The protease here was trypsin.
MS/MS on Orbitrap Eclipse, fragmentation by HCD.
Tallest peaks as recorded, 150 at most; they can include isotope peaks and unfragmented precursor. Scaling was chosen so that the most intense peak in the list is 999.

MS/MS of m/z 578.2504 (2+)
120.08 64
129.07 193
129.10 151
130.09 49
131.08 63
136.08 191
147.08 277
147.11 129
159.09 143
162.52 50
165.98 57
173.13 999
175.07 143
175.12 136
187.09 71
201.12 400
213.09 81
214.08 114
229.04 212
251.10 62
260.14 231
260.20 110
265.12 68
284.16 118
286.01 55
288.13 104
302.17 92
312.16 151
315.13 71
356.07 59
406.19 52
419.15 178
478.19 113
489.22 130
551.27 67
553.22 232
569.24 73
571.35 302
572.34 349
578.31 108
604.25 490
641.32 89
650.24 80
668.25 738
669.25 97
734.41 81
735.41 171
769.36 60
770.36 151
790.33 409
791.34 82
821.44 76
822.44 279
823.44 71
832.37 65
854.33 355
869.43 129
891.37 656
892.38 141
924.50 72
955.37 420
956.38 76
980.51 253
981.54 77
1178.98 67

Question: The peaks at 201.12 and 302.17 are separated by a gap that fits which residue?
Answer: Gap of 101.05 observed, consistent with residue mass 101.05 for threonine (T).

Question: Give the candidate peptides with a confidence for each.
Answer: SLTWDM[Oxidation]AC[Carbamidomethyl]R
Probability correct: 99%

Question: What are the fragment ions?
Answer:
m/z 159.09: immonium W
m/z 173.13: a2
m/z 175.12: y1
m/z 201.12: b2
m/z 284.16: b3-18
m/z 302.17: b3
m/z 406.19: y3
m/z 419.15: y6-17^2
m/z 478.19: y7^2
m/z 489.22: y4-64
m/z 553.22: y4
m/z 569.24: parent-18^2
m/z 604.25: y5-64
m/z 650.24: y5-18
m/z 668.25: y5
m/z 669.25: y5 isotope
m/z 790.33: y6-64
m/z 791.34: y6-64 isotope
m/z 854.33: y6
m/z 891.37: y7-64
m/z 892.38: y7-64 isotope
m/z 955.37: y7
m/z 956.38: y7 isotope

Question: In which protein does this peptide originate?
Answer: Elongation factor Tu, mitochondrial (TUFM, P49411), residues 383 to 391.

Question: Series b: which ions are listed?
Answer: b2 and b3.

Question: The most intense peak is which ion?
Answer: That's a2 at m/z 173.13, in other words the first 2 residues (SL), charge 1+, minus CO.